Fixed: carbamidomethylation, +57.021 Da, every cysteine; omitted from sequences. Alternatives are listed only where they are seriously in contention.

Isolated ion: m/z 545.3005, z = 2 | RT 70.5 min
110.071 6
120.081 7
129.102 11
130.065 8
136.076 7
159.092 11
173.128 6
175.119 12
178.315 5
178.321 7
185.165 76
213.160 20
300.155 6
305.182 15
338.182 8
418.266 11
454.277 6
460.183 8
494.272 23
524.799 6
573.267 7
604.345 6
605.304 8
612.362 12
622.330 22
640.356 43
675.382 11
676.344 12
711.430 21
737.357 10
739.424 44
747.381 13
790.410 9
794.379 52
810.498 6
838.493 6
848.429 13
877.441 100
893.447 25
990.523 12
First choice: VISDAWLTGK (0.99)
Formula: C50H80N12O15 | Calculated monoisotopic mass: 1088.5866 Da | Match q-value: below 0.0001
Interpreted peaks: y1-H2O+ at 129.102; Imm-W at 159.092; a2+ at 185.165; b2+ at 213.160; y3+ at 305.182; y4+ at 418.266; internal SDAW at 460.183; y5+ at 604.345; y6+ at 675.382; y7+ at 790.410; y8+ at 877.441; y9+ at 990.523
Another precursor seems to contribute: RPLSWVVGDQGVYR (3+, m/z 544.63): y1+ at 175.119; y2+ at 338.182; b4+ at 454.277; y4+ at 494.272; y5+ at 622.330; b5+ at 640.356; y6+ at 737.357; b6+ at 739.424; y7+ at 794.379; b7+ at 838.493; y8+ at 893.447

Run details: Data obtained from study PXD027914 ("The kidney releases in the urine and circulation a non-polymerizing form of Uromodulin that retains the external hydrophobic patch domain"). Experimental condition: organism: Homo sapiens; method: Orbitrap Fusion Lumos, trypsin digest, EThcD. Digestion was done with trypsin. Fragmentation | HCD.